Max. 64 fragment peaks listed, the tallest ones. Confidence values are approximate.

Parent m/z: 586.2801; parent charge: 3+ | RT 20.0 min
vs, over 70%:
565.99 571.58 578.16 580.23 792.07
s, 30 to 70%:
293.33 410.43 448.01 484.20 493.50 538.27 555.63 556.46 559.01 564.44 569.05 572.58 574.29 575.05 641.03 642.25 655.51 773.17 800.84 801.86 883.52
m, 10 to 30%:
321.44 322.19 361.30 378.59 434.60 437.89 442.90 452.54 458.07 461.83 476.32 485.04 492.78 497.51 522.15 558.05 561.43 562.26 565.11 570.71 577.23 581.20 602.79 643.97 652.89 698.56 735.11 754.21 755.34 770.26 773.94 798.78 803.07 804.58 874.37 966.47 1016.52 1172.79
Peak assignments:
m/z 361.30: y3 +ADR
m/z 448.01: y4 +S
m/z 293.33: y5²⁺ +H
m/z 321.44: y6²⁺ +G
m/z 773.17: y7 +M
m/z 874.37: y8 +T
m/z 437.89: y8²⁺
m/z 559.01: y10²⁺ +NE
m/z 754.21: b4
m/z 883.52: b5 +E
m/z 492.78: b6²⁺ +T
m/z 558.05: b7²⁺ +M
m/z 655.51: b9²⁺ +GH
m/z 792.07: b12²⁺ +SAD
m/z 580.23: p-H2O³⁺
Top hit: [TMTpro]-FSTNETMGHSADR
Confidence: 0.99
Mods: a TMTpro tag on the N-terminus; Formula: C66[13C]7H114N20[15N]2O26S; Theoretical neutral mass: 1755.8171 Da; Share of listed intensity explained: 26%; Bond coverage: 9 of 12; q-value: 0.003; Source protein: Trifunctional enzyme subunit beta, mitochondrial (Hadhb, Q99JY0); Precursor neutral mass: 1755.818 Da

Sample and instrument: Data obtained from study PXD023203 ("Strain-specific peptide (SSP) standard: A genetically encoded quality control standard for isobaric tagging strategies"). Source species: Mus musculus. Experimental condition: material: liver; mixed channels: liver from 8 mouse strains (129S1/SvImJ, A/J, C57BL/6J, CAST/EiJ, NOD/ShiLtJ, NZO/HlLtJ, PWK/PhJ, WSB/EiJ). Proteins were digested with trypsin. Spectra from Orbitrap Eclipse, fragmentation method CID. Expect fragment mass errors of up to 0.5 m/z.